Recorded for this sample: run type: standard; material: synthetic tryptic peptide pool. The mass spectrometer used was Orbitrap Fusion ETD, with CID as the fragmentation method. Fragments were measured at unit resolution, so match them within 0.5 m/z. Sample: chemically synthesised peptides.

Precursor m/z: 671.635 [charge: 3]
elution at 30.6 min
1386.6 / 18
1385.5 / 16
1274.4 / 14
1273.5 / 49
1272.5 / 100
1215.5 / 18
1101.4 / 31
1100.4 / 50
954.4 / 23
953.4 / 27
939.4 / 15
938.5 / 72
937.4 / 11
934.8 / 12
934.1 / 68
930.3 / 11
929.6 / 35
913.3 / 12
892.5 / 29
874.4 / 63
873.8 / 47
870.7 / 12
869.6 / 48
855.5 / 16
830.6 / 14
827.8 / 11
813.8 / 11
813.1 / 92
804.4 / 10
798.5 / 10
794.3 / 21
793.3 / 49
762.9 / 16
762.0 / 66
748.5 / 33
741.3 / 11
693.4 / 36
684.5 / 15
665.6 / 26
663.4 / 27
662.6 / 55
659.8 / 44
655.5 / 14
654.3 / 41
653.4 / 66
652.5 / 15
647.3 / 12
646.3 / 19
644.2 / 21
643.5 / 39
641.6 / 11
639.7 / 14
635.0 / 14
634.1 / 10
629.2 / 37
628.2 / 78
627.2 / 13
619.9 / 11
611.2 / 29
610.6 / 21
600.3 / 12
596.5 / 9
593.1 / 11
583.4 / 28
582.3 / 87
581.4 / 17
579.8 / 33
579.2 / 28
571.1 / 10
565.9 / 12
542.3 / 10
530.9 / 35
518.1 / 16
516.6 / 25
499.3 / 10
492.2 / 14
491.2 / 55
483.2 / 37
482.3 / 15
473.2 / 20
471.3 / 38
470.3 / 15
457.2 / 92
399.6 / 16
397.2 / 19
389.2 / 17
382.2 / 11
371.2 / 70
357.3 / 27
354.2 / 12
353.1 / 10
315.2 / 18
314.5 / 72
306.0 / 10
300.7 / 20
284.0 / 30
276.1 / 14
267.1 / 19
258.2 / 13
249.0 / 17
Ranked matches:
  HESHHIGDFC(+57.02)FQEIEK (prob. 99%)
Modifications: carbamidomethylation on C10; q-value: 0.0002
Peak identities: 276.1 is y2; 389.2 is y3; 518.1 is y4; 646.3 is y5; 793.3 is y6; 397.2 is y6(2+); 953.4 is y7; 1100.4 is y8; 1215.5 is y9; 1272.5 is y10; 1385.5 is y11; 693.4 is y11(2+); 762.0 is y12(2+); 830.6 is y13(2+); 873.8 is y14(2+); 938.5 is y15(2+); 267.1 is b2; 491.2 is b4; 628.2 is b5; 314.5 is b5(2+); 741.3 is b6; 913.3 is b8; 457.2 is b8(2+); 530.9 is b9(2+); 748.5 is b12(2+); 813.1 is b13(2+); 869.6 is b14(2+); 934.1 is b15(2+); 249.0 is b2-H2O; 354.2 is b3 or b9(3+); 371.2 is b6(2+) or y3-H2O; 611.2 is b10(2+) or b5-NH3; 684.5 is b11(2+) or y11-H2O(2+); 665.6 is prec-H2O(3+); 492.2 is b4 13C; 629.2 is b5 13C; 794.3 is y6 13C; 1101.4 is y8 13C; 1273.5 is y10 13C